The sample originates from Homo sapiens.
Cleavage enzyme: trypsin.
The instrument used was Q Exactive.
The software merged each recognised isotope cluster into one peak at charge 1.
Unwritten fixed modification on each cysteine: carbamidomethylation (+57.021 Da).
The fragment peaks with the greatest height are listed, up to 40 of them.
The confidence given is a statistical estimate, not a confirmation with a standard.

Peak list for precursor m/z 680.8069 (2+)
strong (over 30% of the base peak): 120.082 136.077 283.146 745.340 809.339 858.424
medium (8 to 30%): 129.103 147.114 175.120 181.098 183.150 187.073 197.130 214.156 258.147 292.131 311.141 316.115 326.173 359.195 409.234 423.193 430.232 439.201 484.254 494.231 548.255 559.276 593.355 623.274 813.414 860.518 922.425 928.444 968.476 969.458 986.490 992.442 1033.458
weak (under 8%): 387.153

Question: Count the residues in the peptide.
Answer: The peptide is 11 residues long.

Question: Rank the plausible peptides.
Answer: FYQLGEEAM(+15.99)EK
Reliability: very strong

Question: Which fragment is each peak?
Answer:
147.114,y1
423.193,y3
494.231,y4
623.274,y5
809.339,y7
922.425,y8
311.141,b2
439.201,b3
129.103,y1-H2O
258.147,y2-H2O
359.195,y3-CH4SO
430.232,y4-CH4SO
559.276,y5-CH4SO
745.340,y7-CH4SO
858.424,y8-CH4SO
986.490,y9-CH4SO
1033.458,y9-NH3
283.146,a2
187.073,int GE
292.131,int YQ
316.115,int GEE
387.153,int GEEA
120.082,immonium F
136.077,immonium Y

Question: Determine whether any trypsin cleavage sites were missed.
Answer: No site was missed.

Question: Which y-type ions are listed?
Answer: y1, y3, y4, y5, y7 and y8.

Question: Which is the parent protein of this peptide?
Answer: Potassium voltage-gated channel subfamily A member 3 (KCNA3, P22001), residues 186 to 196.

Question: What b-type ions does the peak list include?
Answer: b2 and b3.